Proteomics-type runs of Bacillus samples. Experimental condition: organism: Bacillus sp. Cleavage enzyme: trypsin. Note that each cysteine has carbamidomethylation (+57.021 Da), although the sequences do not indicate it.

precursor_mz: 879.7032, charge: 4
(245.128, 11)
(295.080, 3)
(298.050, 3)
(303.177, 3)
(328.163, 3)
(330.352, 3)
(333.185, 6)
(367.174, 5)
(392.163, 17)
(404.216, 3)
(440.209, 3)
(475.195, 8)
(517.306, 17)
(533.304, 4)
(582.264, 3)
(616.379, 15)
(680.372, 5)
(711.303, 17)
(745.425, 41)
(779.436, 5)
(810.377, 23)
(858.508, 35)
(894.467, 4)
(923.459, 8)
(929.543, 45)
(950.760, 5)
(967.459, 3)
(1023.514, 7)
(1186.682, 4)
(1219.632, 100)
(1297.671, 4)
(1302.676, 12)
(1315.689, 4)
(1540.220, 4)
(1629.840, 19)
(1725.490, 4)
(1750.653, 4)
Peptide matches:
1. THQSQEVISAYQDLTKEELEEKAIEVTIAGR - good
Mods: none
Chemical formula: C151H247N41O55
Calculated monoisotopic mass: 3514.7791 Da
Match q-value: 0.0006
Measured neutral mass: 3514.784 Da
Labelled peaks: 303.177 [y3], 517.306 [y5], 616.379 [y6], 745.425 [y7], 858.508 [y8], 929.543 [y9], 1186.682 [y11], 779.436 [y14(2+)], 367.174 [b3], 582.264 [b5], 711.303 [b6], 810.377 [b7], 923.459 [b8]